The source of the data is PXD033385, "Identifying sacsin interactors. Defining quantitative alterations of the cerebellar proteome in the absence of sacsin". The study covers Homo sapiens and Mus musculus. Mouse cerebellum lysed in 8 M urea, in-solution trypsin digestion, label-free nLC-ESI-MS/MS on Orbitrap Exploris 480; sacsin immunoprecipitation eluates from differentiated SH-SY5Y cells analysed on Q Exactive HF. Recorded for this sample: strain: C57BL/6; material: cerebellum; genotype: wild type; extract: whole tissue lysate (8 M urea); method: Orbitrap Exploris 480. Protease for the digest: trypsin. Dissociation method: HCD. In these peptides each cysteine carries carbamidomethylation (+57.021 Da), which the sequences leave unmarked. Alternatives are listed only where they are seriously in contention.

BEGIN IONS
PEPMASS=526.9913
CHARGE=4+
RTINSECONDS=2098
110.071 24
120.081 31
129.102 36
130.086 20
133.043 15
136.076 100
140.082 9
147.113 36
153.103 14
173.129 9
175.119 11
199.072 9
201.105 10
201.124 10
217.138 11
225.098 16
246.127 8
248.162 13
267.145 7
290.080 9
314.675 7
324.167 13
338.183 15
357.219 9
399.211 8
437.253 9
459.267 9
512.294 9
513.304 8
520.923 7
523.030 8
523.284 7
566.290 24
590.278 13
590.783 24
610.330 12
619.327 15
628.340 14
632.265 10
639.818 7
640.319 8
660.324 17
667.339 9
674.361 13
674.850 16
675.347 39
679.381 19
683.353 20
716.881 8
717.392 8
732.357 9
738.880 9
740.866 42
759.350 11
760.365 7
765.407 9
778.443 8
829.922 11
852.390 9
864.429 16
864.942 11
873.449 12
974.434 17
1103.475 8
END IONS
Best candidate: SHVLELYCESQCDSHLK
Estimated confidence: near certain, 99%
Modifications: only the fixed ones
Monoisotopic mass: 2103.9354 Da
Precursor error: +0.3 ppm
Matched intensity: 39%
Bond coverage: 10 of 16
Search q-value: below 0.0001
Protein's organism: Mus musculus
Residues whose order the peaks leave open: S1-H2, S10-Q11, C12-L16
Peak annotations:
immonium H 110.071
y1-H2O+ 129.102
y1-NH3+ 130.086
immonium C(cam) 133.043
immonium Y 136.076
y1+ 147.113
b2+ 225.098
b3+ 324.167
internal SHL 338.183
b4+ 437.253
b5+ 566.290
y10++ 632.265
b6+ 679.381
y6+ 759.350
y8+ 974.434
y9+ 1103.475